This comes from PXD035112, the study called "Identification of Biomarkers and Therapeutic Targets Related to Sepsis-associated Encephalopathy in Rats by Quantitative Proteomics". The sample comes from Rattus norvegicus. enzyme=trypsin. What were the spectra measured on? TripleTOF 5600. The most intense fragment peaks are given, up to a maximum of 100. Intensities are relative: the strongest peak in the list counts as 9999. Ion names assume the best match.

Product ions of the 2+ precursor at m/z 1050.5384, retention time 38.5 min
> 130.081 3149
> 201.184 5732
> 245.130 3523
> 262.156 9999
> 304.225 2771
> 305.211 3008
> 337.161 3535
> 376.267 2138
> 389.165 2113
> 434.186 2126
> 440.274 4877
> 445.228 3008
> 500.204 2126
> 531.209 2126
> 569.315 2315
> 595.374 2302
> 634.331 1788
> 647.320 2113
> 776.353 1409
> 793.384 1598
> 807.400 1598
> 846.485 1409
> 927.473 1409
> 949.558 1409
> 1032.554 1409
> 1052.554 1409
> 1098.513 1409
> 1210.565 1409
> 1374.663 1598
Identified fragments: {"y2 +SR": 262.156, "y7": 647.320, "y8 +E": 776.353, "y9++ +L": 445.228, "y14": 1374.663, "b7": 1098.513, "y2-NH3": 245.130, "a1": 440.274, "a2": 569.315}
Hits:
  [iTRAQ8plex]-YEESDLGLLEGGVGDSR (confidence 90%)
Mods: an iTRAQ 8-plex tag on the N-terminus | Molecular formula: C82[13C]7H142N23[15N]O34 | Calculated mass: 2099.0325 Da | Share of listed intensity explained: 40% | Backbone bonds with an ion: 6 of 16 | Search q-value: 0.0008 | Protein's organism: Rattus norvegicus